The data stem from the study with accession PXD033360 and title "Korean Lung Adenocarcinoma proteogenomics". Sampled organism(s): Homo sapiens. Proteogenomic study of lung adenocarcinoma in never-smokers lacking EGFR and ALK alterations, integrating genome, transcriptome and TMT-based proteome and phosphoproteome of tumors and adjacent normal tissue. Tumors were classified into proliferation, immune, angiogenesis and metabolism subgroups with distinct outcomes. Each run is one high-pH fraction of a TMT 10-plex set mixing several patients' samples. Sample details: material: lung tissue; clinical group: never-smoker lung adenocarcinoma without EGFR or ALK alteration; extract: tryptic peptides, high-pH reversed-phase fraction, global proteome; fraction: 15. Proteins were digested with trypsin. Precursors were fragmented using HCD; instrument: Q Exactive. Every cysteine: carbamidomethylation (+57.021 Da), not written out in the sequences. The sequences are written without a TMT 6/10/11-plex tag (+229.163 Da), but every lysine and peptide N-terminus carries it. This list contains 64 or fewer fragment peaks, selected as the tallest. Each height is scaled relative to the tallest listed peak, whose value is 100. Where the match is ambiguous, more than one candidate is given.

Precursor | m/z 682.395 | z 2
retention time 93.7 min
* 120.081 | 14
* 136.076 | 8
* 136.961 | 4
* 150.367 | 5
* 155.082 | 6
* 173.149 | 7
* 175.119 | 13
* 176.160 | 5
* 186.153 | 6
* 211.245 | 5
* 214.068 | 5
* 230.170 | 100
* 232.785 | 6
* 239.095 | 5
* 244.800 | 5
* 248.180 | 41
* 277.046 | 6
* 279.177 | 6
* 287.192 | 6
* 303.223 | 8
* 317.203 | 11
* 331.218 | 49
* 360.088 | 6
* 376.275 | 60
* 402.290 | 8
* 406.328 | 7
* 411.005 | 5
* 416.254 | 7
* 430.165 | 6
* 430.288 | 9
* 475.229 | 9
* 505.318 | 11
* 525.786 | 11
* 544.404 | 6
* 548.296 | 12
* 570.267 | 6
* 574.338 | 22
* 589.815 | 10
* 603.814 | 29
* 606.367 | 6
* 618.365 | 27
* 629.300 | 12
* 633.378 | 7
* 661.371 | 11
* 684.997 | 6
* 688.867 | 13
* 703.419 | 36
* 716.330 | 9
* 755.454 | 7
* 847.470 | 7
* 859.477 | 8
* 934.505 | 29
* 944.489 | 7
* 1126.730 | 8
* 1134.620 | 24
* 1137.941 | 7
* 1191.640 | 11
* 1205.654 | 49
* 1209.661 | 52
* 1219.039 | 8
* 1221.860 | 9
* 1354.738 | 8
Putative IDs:
1) TVSGSPTEK [0.99]
Mods: only the fixed ones
Chemical formula: C53[13C]8H104N12[15N]2O20
Calculated monoisotopic mass: 1362.7760 Da
Matched intensity: 41%
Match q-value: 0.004
Species: Homo sapiens
Assigned peaks: intact tag at 230.170, y1 at 376.275, b1 at 331.218, y4 at 703.419, y7 at 934.505, b4 at 574.338, y2 at 505.318, b5 at 661.371, b2 at 430.288, a2 at 402.290, b7 at 859.477, a1 at 303.223, y6 at 847.470, a5 at 633.378, y3 at 606.367